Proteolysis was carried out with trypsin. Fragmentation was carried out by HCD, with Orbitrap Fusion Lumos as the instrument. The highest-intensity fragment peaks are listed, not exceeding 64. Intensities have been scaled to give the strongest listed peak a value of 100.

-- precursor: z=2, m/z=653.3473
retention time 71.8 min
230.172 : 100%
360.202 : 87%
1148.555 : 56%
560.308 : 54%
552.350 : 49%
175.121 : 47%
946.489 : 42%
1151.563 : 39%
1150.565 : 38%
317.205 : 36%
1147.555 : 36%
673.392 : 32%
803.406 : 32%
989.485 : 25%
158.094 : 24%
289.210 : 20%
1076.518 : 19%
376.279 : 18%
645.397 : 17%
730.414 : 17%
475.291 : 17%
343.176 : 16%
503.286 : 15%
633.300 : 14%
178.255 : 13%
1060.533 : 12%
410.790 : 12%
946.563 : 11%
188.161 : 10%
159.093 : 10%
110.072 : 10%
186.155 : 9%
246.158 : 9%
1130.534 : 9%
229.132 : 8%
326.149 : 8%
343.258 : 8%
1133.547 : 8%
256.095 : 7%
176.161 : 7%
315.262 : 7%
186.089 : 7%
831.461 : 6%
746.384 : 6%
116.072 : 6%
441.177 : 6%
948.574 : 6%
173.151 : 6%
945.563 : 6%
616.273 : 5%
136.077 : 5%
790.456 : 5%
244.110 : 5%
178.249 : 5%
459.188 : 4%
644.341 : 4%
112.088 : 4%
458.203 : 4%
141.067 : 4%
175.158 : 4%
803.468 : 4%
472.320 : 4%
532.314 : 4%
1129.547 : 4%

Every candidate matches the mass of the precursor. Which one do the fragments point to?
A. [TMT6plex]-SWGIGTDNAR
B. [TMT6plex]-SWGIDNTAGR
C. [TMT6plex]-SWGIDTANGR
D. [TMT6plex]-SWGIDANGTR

Candidate A, [TMT6plex]-SWGIGTDNAR. The matched b and y ions number 15 for A, 9 for B, 9 for C and 9 for D.

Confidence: 0.99
Peaks accounted for: immonium R-NH3 112.088, y1-NH3 158.094, immonium W 159.093, y1 175.121, internal NA 186.089, y2-NH3 229.132, intact tag 230.172, internal WG 244.110, y2 246.158, a1 289.210, b1 317.205, y3-NH3 343.176, y3 360.202, y4-NH3 458.203, a2 475.291, b2 503.286, a3 532.314, b3 560.308, y6-NH3 616.273, y6 633.300, precursor-H2O^2 644.341, a4 645.397, b4 673.392, b5 730.414, y7 746.384, y8 803.406, a6 803.468, b6 831.461, b7 946.489, y9 989.485, b8 1060.533